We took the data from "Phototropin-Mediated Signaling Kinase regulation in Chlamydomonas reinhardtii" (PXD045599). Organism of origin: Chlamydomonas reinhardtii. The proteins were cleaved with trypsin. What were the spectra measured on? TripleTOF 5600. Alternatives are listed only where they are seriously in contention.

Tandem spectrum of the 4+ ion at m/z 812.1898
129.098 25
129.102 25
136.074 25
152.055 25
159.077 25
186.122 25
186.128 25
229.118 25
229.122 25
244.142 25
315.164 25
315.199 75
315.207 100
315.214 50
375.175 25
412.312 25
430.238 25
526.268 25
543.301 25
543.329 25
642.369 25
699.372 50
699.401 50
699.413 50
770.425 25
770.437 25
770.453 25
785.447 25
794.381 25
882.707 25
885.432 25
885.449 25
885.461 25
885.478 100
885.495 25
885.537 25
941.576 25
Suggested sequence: LLGKPFEVGYNAM(+15.99)IDKVENLLDAGVIDPAK
Est. probability: 60%
Fragment ions: y1-H2O+ = 129.10; immonium Y = 136.07; y3+ = 315.20; y5+ = 543.30; y6+ = 642.37; y7+ = 699.40; y8+ = 770.44; b7+ = 785.45; y9+ = 885.46